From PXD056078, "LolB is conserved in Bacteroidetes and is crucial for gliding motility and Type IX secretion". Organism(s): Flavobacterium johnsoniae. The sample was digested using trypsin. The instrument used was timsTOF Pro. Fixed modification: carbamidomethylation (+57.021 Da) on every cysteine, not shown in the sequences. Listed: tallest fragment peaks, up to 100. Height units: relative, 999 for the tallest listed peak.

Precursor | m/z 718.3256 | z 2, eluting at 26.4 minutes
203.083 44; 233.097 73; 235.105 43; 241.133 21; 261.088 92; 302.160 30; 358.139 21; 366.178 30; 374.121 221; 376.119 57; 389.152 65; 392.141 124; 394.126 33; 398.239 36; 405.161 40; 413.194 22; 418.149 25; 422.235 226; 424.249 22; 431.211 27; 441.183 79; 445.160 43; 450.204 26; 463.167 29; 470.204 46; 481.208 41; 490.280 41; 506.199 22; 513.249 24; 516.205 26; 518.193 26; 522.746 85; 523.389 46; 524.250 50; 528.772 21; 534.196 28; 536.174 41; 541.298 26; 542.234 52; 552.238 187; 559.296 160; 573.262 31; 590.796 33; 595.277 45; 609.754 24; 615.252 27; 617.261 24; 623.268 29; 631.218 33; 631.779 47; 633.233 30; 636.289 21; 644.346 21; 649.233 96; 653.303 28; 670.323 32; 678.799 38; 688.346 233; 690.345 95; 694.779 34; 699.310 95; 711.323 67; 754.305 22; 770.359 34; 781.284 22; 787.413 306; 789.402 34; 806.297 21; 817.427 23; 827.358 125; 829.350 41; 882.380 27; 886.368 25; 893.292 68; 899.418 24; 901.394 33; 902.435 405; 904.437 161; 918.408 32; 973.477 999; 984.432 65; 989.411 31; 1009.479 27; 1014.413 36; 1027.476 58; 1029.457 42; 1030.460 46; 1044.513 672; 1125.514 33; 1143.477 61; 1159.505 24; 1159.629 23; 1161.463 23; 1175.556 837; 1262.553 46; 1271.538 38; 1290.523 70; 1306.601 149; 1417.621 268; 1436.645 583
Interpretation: EMMAADVEHFQK (0.99)
PTMs: none; Chemical formula: C61H94N16O20S2; Theoretical neutral mass: 1434.6272 Da; Intensity explained: 58%; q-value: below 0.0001; Protein: GDP-mannose 4,6-dehydratase (gmd, A5FN45); Species: Flavobacterium johnsoniae
Assigned peaks: 203.083 = internal MA; 233.097 = a2; 261.088 = b2; 366.178 = internal VEH; 374.121 = b3-18; 389.152 = internal MAAD; 405.161 = internal MMAA; 413.194 = internal HFQ; 422.235 = y3; 445.160 = b4-18; 463.167 = b4; 481.208 = internal DVEH; 513.249 = internal VEHF; 534.196 = b5; 542.234 = internal EHFQ; 559.296 = y4; 631.218 = b6-18; 649.233 = b6; 670.323 = y5-18; 688.346 = y5; 787.413 = y6; 902.435 = y7; 973.477 = y8; 1014.413 = b9; 1027.476 = y9-17; 1044.513 = y9; 1143.477 = b10-18; 1161.463 = b10; 1175.556 = y10; 1271.538 = b11-18; 1306.601 = y11